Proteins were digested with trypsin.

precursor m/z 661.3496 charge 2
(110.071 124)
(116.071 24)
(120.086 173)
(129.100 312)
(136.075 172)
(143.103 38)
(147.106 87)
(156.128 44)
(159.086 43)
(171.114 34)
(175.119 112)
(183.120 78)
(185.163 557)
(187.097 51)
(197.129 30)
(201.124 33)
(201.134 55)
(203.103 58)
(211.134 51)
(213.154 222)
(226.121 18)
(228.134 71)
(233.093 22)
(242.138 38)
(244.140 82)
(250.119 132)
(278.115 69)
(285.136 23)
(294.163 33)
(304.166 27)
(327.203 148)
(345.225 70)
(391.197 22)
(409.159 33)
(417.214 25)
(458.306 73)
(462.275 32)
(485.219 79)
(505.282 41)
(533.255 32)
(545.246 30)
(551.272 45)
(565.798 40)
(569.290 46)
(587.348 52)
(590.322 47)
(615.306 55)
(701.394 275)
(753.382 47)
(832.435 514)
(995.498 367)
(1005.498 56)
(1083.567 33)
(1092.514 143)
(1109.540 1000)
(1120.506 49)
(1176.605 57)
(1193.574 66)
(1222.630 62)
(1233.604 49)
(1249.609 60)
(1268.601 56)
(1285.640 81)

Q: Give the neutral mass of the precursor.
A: Applying (m/z − 1.00728) × 2 yields 1320.685 Da.

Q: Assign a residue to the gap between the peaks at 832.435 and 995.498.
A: For a gap of 163.063, the match is tyrosine (Y), with residue mass 163.063.

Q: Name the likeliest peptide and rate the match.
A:
1. VINYMNELGLR (very high)

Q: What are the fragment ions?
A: 136.08 = imm. Y, 171.11 = internal LG, 175.12 = y1, 185.16 = a2, 228.13 = internal IN, 250.12 = internal NY-28, 278.12 = internal NY, 327.20 = b3, 345.23 = y3, 391.20 = internal INY, 458.31 = y4, 587.35 = y5, 701.39 = y6, 832.44 = y7, 995.50 = y8, 1092.51 = y9-17, 1109.54 = y9, 1222.63 = y10

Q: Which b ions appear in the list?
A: b3.

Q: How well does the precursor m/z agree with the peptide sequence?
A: Against the calculated m/z of 661.3503, the error is -1.0 ppm.

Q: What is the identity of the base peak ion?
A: What appears at m/z 1109.540 is y9, namely the last 9 residues (NYMNELGLR), charge 1+.